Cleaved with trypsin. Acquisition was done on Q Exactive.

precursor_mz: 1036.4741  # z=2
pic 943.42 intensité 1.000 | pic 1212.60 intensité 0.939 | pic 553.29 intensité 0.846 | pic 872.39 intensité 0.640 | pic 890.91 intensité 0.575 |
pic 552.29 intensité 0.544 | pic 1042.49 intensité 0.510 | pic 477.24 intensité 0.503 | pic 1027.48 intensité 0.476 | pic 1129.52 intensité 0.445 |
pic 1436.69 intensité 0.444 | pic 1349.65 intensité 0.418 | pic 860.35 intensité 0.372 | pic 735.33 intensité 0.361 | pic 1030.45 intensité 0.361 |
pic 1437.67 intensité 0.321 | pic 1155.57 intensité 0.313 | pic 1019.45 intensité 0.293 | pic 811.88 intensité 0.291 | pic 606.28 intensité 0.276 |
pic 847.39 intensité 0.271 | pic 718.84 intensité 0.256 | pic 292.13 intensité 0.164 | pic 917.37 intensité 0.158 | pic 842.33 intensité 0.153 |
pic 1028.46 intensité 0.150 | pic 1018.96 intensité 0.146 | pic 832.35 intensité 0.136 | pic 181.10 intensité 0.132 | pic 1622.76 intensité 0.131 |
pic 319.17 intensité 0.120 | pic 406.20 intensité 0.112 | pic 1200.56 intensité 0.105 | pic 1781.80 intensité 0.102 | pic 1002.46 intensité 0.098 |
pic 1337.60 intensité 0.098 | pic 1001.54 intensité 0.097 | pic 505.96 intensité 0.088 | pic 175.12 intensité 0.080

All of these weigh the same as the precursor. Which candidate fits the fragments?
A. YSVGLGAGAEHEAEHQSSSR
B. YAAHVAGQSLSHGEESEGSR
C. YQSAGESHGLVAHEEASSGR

The peptide is YQSAGESHGLVAHEEASSGR (C).

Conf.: confident, 99%
Fragment matches:
y9	943.42
y12	1212.60
y8	872.39
y18(2+)	890.91
y10	1042.49
y5	477.24
parent-H2O(2+)	1027.48
b11	1129.52
y14	1436.69
y13	1349.65
b8	860.35
y7	735.33
b10	1030.45
y11	1155.57
y16(2+)	811.88
y6	606.28
y17(2+)	847.39
y14(2+)	718.84
b2	292.13
b9	917.37
b8-H2O	842.33
y16	1622.76
y3	319.17
y4	406.20
b12	1200.56
a10	1002.46
b13	1337.60
y1	175.12